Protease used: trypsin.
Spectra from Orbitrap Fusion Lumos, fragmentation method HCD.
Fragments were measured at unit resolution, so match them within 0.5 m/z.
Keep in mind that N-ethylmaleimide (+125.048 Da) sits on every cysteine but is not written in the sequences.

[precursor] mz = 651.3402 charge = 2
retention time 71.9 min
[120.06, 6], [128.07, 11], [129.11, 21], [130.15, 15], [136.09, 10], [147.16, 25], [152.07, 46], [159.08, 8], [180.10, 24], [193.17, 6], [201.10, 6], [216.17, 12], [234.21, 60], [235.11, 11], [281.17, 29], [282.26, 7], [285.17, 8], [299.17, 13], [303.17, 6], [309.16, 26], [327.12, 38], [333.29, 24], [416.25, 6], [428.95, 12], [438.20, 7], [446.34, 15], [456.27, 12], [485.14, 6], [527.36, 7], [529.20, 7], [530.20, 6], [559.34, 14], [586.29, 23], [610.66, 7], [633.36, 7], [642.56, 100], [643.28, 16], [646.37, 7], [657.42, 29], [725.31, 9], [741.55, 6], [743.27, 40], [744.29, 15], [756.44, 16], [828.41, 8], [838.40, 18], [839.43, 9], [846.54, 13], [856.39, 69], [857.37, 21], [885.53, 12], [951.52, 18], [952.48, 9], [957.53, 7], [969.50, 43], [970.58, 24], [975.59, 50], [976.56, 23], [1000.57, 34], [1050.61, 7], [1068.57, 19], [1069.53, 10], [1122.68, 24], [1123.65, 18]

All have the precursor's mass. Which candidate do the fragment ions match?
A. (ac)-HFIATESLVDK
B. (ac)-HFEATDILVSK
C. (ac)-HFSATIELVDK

(ac)-HFEATDILVSK, listed as B.

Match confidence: 85%
Interpreted peaks: 120.06: Imm-F | 129.11: y1-H2O | 147.16: y1 | 152.07: a1 | 180.10: b1 | 216.17: y2-H2O | 234.21: y2 | 299.17: a2 | 309.16: b2-H2O | 327.12: b2 | 333.29: y3 | 428.95: b7++ | 438.20: b3-H2O | 446.34: y4 | 456.27: b3 | 527.36: b4 | 559.34: y5 | 642.56: parent-H2O++ | 657.42: y6-NH3 | 725.31: b6-H2O | 743.27: b6 | 744.29: b6 13C | 838.40: b7-H2O | 839.43: b7-H2O 13C | 846.54: y8 | 856.39: b7 | 857.37: b7 13C | 951.52: b8-H2O | 952.48: b8-H2O 13C | 957.53: y9-H2O | 969.50: b8 | 970.58: b8 13C | 975.59: y9 | 976.56: y9 13C | 1050.61: b9-H2O | 1068.57: b9 | 1069.53: b9 13C | 1122.68: y10 | 1123.65: y10 13C